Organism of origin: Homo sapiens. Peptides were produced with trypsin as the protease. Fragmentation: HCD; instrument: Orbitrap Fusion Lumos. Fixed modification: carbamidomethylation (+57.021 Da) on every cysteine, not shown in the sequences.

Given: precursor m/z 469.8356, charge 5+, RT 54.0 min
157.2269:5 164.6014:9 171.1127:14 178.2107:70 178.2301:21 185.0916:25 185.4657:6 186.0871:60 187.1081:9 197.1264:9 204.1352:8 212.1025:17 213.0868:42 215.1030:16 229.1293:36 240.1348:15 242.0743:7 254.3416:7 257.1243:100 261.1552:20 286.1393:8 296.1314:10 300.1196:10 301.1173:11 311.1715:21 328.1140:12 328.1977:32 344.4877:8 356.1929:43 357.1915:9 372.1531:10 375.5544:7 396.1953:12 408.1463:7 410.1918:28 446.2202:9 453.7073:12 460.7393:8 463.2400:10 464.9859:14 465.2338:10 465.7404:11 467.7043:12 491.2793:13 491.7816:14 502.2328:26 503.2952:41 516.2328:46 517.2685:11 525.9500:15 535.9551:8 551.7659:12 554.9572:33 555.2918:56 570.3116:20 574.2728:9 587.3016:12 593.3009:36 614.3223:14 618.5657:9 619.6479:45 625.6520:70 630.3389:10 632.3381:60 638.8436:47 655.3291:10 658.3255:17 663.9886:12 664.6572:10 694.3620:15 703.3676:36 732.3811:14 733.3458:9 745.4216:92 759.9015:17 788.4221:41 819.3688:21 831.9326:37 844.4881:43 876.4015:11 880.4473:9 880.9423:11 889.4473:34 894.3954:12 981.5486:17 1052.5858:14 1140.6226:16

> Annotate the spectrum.
  204.1352 y2
  261.1552 y3
  503.2952 y4
  632.3381 y5
  745.4216 y6
  844.4881 y7
  981.5486 y8
  491.2793 y8(2+)
  1052.5858 y9
  570.3116 y10(2+)
  638.8436 y11(2+)
  703.3676 y12(2+)
  759.9015 y13(2+)
  788.4221 y14(2+)
  525.9500 y14(3+)
  831.9326 y15(2+)
  554.9572 y15(3+)
  889.4473 y16(2+)
  593.3009 y16(3+)
  625.6520 y17(3+)
  663.9886 y18(3+)
  186.0871 b3
  257.1243 b4
  356.1929 b5
  187.1081 y2-NH3
  614.3223 y5-H2O
  694.3620 y12-H2O(2+)
  880.4473 y16-H2O(2+)
  880.9423 y16-NH3(2+)
  229.1293 a4
  328.1977 a5
  171.1127 internal-AV
  185.0916 internal-DP-CO
  213.0868 internal-DP
  215.1030 internal-VD
  286.1393 internal-AVD
  300.1196 internal-PDS
  328.1140 internal-DPD
  357.1915 internal-K[GG]GG
  491.7816 y8(2+) 13C
  555.2918 y15(3+) 13C

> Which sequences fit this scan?
GGAAVDPDSGLEHSAHVLEK[GG]GGK (confidence 0.98)

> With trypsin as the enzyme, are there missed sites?
None present.

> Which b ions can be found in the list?
b3, b4 and b5.